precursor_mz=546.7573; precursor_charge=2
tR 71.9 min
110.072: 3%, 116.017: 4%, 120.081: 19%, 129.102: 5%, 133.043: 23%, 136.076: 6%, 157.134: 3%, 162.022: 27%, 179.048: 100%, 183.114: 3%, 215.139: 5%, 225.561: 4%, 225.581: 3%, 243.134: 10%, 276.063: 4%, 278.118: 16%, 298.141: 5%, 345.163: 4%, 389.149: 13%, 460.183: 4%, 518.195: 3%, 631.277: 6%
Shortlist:
- IEIDC(+57.02)IAVC(+57.02), 0.99
Elemental formula: C45H77N11O16S2
Theoretical neutral mass: 1091.4991 Da
Precursor error: +0.8 ppm
Matched intensity: 68%
Backbone bonds with an ion: 4 of 8
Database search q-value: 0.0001
Species: Solanum lycopersicum
Marked peaks: 179.048 is y1; 278.118 is y2; 243.134 is b2; 631.277 is b5; 215.139 is a2; 276.063 is int DC(+57.02); 389.149 is int IDC(+57.02); 460.183 is int DC(+57.02)IA; 518.195 is int EIDC(+57.02); 133.043 is C(cam) immonium

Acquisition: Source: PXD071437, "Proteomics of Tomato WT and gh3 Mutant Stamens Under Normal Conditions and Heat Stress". Sample source (organism): Solanum lycopersicum. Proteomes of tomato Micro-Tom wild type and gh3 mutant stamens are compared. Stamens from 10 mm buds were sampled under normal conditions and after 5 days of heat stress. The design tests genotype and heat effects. Experimental condition: strain: Micro-Tom; material: stamens from 10 mm floral buds. Digestion protease: trypsin. Data acquired on Q Exactive.